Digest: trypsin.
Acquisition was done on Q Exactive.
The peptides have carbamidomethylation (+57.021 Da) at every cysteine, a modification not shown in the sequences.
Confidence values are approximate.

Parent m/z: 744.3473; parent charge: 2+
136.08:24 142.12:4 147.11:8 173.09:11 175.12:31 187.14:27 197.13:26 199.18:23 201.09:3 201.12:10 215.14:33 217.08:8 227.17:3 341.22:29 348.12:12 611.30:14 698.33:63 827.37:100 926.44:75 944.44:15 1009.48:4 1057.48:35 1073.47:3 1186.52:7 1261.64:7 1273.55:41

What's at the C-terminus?
Arginine (R)

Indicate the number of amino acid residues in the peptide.
13 residues in total.

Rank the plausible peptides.
LTSEMVESGMFTR (99%)

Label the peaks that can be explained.
175.12 -> y1 | 187.14 -> a2 | 197.13 -> b2-H2O | 215.14 -> b2 | 217.08 -> int SE | 348.12 -> int SEM | 611.30 -> y5 | 698.33 -> y6 | 827.37 -> y7 | 926.44 -> y8 | 1057.48 -> y9 | 1186.52 -> y10 | 1273.55 -> y11

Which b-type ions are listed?
b2.

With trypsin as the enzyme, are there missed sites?
None were missed.

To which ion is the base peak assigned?
That's y7 at m/z 827.37, in other words the last 7 residues (ESGMFTR), charge 1+.

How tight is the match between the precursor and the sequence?
The computed m/z is 744.3471; the error is therefore +0.3 ppm.